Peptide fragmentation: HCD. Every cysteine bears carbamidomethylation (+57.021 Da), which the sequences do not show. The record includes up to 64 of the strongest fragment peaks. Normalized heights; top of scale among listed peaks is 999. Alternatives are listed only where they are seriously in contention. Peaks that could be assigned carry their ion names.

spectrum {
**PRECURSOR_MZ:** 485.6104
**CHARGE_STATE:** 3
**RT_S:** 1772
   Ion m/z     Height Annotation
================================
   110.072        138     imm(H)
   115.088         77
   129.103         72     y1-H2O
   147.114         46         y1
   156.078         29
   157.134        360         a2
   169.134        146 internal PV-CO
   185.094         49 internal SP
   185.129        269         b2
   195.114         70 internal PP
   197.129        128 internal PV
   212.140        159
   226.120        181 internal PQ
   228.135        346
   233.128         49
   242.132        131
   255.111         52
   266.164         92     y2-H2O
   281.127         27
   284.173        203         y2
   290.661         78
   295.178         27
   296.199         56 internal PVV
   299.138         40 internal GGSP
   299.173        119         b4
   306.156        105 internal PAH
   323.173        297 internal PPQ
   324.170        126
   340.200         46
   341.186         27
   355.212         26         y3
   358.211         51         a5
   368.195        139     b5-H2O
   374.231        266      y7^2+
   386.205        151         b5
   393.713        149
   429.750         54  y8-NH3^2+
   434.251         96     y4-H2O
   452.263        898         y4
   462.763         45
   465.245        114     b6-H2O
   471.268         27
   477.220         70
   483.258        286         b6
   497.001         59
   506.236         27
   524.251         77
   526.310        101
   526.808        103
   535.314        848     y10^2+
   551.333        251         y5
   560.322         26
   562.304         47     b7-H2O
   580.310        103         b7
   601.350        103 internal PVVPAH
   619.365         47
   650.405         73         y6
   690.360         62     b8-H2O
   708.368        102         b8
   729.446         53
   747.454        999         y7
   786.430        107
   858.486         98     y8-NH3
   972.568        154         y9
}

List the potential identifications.
LAGGSPPQPVVPAHK [confident]

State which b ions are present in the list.
b2, b4, b5, b6, b7 and b8.